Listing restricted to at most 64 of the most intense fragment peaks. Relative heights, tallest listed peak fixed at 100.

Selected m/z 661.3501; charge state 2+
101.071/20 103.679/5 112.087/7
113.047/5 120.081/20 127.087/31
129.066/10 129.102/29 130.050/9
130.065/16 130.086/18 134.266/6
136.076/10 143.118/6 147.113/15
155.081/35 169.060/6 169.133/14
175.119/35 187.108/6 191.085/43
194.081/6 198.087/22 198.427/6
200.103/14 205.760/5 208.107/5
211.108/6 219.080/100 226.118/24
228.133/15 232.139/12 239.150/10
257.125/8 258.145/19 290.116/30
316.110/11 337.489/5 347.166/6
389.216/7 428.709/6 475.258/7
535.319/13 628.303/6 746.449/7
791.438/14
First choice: M[Oxidation]AAQIGAQFLQK
Reliability: 90%
Elemental formula: C58H96N16O17S; Calculated monoisotopic mass: 1320.6860 Da; Precursor error: -0.3 ppm; Share of listed intensity explained: 56%; Bond coverage: 5 of 11; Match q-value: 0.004; Protein match: Alanine dehydrogenase (ald, A0A0B6AYG6); Position in protein: 139-150; Measured neutral mass: 1320.686 Da; Residues the ladder does not order: M1-A2, Q4-I5, G6-Q8, F9-Q11
Peak labels: 101.071 (immonium Q) | 120.081 (immonium F) | 129.102 (y1-H2O) | 130.086 (y1-NH3) | 147.113 (y1) | 155.081 (b2-CH4SO) | 191.085 (a2) | 219.080 (b2) | 226.118 (b3-CH4SO) | 257.125 (GAQ internal) | 258.145 (y2-NH3) | 290.116 (b3) | 389.216 (QFL internal) | 535.319 (y4) | 791.438 (y7)

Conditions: Sample: Priestia megaterium NBRC 15308 = ATCC 14581. Sample details: strain: NBRC 15308 (ATCC 14581). The digesting enzyme was trypsin. Instrument: Q Exactive.